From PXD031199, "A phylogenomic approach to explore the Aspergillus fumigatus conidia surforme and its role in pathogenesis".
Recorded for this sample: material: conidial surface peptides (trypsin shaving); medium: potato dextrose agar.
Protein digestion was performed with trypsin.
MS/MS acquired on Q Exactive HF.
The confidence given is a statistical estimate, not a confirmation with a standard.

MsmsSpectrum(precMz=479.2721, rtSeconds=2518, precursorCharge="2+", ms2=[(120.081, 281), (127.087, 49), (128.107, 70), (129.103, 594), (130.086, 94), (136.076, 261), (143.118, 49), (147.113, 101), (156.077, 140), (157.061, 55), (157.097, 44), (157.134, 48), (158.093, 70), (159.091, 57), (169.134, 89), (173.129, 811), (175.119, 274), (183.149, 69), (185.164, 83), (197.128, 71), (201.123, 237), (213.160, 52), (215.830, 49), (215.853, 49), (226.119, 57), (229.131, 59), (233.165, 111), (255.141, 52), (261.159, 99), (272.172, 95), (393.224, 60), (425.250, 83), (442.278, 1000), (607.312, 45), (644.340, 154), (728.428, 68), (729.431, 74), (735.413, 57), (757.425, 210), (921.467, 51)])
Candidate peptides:
#1 SIISDPVAR: near certain
Molecular formula: C41H72N12O14 | Calculated mass: 956.5291 Da | Backbone bonds with an ion: 4 of 8 | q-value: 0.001 | Observed mass: 956.530 Da | Stretches of unproven order: S1-I2, S4-D5, P6-A8
Assignments: y1-NH3+ 158.093; internal PV-CO 169.134; a2+ 173.129; y1+ 175.119; internal PV 197.128; b2+ 201.123; y2-NH3+ 229.131; y4-NH3+ 425.250; y4+ 442.278; y6+ 644.340; y7+ 757.425